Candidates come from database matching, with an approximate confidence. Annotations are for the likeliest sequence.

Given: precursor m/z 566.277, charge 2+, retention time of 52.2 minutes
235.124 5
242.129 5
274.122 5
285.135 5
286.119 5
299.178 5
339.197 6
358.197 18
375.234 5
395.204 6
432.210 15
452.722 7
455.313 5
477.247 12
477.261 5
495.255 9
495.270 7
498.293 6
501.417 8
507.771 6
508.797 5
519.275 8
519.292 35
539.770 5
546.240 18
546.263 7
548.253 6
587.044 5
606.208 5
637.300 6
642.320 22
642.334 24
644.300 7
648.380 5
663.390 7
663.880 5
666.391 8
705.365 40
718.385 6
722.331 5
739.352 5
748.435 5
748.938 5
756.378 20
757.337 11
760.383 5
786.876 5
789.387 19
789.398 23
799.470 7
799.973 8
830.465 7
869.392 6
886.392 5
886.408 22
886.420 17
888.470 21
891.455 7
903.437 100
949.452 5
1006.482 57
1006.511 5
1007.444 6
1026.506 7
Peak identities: 358.197 is y3 | 495.255 is y4 | 642.320 is y5 | 789.398 is y6 | 395.204 is y6²⁺ | 903.437 is y7 | 637.300 is b5 | 477.247 is y4-H2O | 886.408 is y7-NH3 | 757.337 is b6-NH3 | 495.270 is internal-FHPI
Peptide matches:
#1 DLNFFHPIE: 0.99
Modifications: none
Backbone bonds with an ion: 5 of 8
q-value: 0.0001
Residues the ladder does not order: D1-L2, P7-E9

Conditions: Sampled organism(s): Chryseobacterium nematophagum. Recorded for this sample: material: culture supernatant (secreted proteins); time: overnight culture; extract: TCA precipitation. Digestion: trypsin. The mass spectrometer used for acquisition was timsTOF HT.